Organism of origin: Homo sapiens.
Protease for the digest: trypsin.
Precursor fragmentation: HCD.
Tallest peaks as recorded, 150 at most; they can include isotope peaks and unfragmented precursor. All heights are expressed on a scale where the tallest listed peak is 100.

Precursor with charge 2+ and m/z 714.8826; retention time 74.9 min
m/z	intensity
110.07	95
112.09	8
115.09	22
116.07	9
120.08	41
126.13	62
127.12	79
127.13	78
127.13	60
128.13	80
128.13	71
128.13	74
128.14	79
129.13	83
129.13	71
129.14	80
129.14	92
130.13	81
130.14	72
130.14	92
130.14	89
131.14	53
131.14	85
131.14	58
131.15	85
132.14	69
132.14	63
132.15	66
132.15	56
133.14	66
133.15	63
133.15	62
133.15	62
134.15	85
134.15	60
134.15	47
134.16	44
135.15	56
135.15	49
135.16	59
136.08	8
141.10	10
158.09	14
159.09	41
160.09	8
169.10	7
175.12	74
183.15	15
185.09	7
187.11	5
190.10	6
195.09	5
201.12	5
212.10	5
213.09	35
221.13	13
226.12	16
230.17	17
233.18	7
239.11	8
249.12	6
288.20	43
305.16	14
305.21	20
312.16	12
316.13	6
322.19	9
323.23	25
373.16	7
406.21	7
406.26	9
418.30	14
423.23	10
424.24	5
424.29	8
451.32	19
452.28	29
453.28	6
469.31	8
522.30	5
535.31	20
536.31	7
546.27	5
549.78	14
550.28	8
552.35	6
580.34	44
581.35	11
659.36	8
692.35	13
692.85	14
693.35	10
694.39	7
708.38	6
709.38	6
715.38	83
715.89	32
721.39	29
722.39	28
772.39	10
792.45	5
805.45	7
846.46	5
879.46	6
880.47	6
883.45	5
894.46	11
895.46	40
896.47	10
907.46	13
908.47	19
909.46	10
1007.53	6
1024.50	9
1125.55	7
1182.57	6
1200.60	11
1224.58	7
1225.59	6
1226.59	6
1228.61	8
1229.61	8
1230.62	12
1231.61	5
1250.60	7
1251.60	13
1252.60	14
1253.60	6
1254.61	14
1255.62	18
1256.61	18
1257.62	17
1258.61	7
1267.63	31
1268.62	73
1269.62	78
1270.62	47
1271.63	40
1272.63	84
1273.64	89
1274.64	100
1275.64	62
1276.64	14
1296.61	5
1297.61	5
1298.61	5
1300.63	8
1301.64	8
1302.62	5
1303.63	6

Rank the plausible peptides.
(tmtpro)-TEWWVTFR (99%)

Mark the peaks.
112.09: Imm-R-NH3, 120.08: Imm-F, 126.13: reporter ion, 127.12: reporter ion, 127.13: reporter ion, 127.13: reporter ion, 128.13: reporter ion, 128.13: reporter ion, 128.13: reporter ion, 128.14: reporter ion, 129.13: reporter ion, 129.13: reporter ion, 129.14: reporter ion, 129.14: reporter ion, 130.13: reporter ion, 130.14: reporter ion, 130.14: reporter ion, 130.14: reporter ion, 131.14: reporter ion, 131.14: reporter ion, 131.14: reporter ion, 131.15: reporter ion, 132.14: reporter ion, 132.14: reporter ion, 132.15: reporter ion, 132.15: reporter ion, 133.14: reporter ion, 133.15: reporter ion, 133.15: reporter ion, 133.15: reporter ion, 134.15: reporter ion, 134.15: reporter ion, 134.15: reporter ion, 134.16: reporter ion, 135.15: reporter ion, 135.15: reporter ion, 135.16: reporter ion, 158.09: y1-NH3, 159.09: Imm-W, 160.09: Imm-W iso1, 175.12: y1, 305.16: y2-NH3, 305.21: intact tag, 322.19: y2, 406.21: y3-NH3, 406.26: b1, 423.23: y3, 424.24: y3 iso1, 522.30: y4, 535.31: b2, 536.31: b2 iso1, 708.38: y5, 721.39: b3, 879.46: a4, 880.47: a4 iso1, 894.46: y6, 907.46: b4

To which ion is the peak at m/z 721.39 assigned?
The signal at m/z 721.39 is annotated b3: the first 3 residues (TEW), charge 1+.

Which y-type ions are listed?
y1, y2, y3, y4, y5 and y6.

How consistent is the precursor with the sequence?
The m/z should be 714.8834 in theory, so the error is -1.1 ppm.